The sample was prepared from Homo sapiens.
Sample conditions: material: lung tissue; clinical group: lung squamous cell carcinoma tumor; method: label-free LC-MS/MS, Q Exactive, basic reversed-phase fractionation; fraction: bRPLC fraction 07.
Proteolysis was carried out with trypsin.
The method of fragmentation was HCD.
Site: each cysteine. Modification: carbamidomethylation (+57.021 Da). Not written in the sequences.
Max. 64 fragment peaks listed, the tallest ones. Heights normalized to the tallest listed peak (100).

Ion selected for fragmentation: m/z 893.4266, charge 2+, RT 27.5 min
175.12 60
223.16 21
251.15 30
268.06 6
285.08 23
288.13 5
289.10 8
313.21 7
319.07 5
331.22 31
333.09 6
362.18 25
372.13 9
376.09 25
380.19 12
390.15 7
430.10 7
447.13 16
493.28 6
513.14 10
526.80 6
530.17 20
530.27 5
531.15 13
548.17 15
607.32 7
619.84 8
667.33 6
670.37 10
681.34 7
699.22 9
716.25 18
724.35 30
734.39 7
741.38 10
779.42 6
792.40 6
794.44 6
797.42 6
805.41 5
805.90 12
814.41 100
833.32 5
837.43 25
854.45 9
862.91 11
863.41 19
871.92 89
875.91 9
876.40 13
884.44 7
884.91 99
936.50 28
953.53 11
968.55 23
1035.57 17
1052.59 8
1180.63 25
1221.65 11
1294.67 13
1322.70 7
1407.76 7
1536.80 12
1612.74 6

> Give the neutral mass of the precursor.
Multiplying (m/z − 1.00728) by 2 gives a neutral mass of 1784.839 Da.

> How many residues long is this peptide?
Peptide length = 15 residues.

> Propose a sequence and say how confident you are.
(carb)-DCGATWVVLGHSERR
Est. probability: 99%
Alternative assignments: none

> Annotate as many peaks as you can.
175.12 (y1), 288.13 (int TW), 289.10 (int CGA), 313.21 (y2-H2O), 319.07 (b2), 331.22 (y2), 376.09 (b3), 390.15 (int CGAT), 447.13 (b4), 526.80 (y9++), 530.17 (b5-H2O), 530.27 (y4-NH3), 548.17 (b5), 619.84 (y10++), 667.33 (y5-NH3), 670.37 (y11++), 716.25 (b6-H2O), 724.35 (y6-NH3), 734.39 (y13++), 741.38 (y6), 805.41 (y14-H2O++), 805.90 (y14-NH3++), 814.41 (y14++), 833.32 (b7), 837.43 (y7-NH3), 854.45 (y7), 884.91 (parent-NH3++), 936.50 (y8-NH3), 953.53 (y8), 1035.57 (y9-NH3), 1052.59 (y9), 1221.65 (y10-NH3), 1322.70 (y11-NH3)

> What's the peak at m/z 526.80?
At m/z 526.80 the ion is y9++, which denotes the last 9 residues (VVLGHSERR), charge 2+.

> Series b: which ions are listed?
b2, b3, b4, b5 and b7.

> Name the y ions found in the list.
y1, y2, y6, y7, y8, y9, y10, y11, y13 and y14.

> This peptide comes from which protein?
Triosephosphate isomerase (TPI1, P60174), residues 86 to 100.